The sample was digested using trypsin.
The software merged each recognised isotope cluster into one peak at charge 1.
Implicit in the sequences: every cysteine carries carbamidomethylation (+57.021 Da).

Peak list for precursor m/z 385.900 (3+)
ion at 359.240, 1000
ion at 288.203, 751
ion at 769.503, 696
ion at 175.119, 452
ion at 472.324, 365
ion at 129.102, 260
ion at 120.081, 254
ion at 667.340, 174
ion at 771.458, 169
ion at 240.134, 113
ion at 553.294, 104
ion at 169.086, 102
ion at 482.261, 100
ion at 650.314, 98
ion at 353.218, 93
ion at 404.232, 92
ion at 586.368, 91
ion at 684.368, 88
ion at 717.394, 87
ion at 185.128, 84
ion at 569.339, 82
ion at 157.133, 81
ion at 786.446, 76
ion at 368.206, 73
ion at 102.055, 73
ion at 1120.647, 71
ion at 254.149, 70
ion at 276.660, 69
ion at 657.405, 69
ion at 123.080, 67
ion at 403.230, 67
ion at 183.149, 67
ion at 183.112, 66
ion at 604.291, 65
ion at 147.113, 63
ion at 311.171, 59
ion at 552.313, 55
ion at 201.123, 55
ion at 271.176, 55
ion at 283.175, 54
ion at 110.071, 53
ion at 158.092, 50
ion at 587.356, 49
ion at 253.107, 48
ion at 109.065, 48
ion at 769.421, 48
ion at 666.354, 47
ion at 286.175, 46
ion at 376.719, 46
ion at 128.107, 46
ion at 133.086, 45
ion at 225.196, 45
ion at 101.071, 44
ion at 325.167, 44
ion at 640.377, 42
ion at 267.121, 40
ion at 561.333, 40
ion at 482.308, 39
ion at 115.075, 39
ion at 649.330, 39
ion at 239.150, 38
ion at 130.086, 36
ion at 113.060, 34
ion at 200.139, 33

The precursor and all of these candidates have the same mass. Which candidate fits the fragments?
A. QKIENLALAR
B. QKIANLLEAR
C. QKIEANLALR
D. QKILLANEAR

Candidate C.

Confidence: 0.99
Fragment matches:
m/z 175.119: y1
m/z 288.203: y2
m/z 359.240: y3
m/z 472.324: y4
m/z 586.368: y5
m/z 657.405: y6
m/z 786.446: y7
m/z 684.368: b6
m/z 158.092: y1-17
m/z 271.176: y2-17
m/z 569.339: y5-17
m/z 640.377: y6-17
m/z 769.421: y7-17
m/z 239.150: b2-18
m/z 240.134: b2-17
m/z 120.081: b2-18^2+
m/z 353.218: b3-17
m/z 482.261: b4-17
m/z 552.313: b5-18
m/z 553.294: b5-17
m/z 276.660: b5-18^2+
m/z 666.354: b6-18
m/z 667.340: b6-17
m/z 101.071: a1
m/z 157.133: int LA-28
m/z 185.128: int LA
m/z 102.055: imm(E)